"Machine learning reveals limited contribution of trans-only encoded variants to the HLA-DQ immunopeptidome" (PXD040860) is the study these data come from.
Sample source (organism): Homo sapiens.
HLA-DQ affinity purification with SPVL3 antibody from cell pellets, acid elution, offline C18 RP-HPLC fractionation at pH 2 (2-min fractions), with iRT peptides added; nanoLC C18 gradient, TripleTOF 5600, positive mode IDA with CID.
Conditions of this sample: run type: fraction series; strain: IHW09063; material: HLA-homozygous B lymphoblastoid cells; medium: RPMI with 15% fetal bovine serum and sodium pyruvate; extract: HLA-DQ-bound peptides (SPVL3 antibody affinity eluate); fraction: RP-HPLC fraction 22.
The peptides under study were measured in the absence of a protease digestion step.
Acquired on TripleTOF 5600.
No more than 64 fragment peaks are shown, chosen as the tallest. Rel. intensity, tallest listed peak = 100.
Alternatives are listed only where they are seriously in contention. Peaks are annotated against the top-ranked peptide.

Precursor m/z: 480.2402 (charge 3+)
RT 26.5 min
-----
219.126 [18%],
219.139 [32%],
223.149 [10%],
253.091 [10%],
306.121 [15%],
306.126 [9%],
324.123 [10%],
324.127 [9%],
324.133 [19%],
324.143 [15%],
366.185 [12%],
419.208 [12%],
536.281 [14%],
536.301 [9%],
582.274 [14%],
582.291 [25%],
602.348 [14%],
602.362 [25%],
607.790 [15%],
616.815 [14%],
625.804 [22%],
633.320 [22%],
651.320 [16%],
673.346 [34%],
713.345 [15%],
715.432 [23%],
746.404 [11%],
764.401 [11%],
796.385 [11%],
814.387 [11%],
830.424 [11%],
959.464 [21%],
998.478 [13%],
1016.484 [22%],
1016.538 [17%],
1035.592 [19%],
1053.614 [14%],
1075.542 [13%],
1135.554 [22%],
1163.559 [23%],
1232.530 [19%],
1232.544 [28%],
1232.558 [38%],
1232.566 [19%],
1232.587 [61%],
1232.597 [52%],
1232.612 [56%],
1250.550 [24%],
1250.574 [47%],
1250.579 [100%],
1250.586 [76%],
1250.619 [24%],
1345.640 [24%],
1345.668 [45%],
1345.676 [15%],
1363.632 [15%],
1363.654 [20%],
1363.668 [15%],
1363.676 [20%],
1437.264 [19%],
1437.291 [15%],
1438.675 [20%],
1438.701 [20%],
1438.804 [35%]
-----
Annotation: 324.13: b(3) | 536.28: b(5) | 651.32: b(6) | 764.40: b(7) | 1016.48: b(9) | 1163.56: b(10) | 582.27: b(10)++ | 1250.58: b(11) | 625.80: b(11)++ | 1363.67: b(12) | 306.12: b(3)-H2O | 419.21: b(4)-H2O | 633.32: b(6)-H2O | 746.40: b(7)-H2O | 998.48: b(9)-H2O | 1232.57: b(11)-H2O | 1345.64: b(12)-H2O | 673.35: b(12)-H2O++ | 1135.55: a(10) | 1438.70: precursor | 366.19: int DIH
Best candidate: EGHIVDIHDFSLG
Reliability: 99%
Formula: C64H95N17O21
Theoretical neutral mass: 1437.6888 Da
Precursor mass error: +6.9 ppm
Explained intensity: 31%
Neutral mass: 1437.699 Da
Stretches of unproven order: E1-H3, I4-V5, H8-D9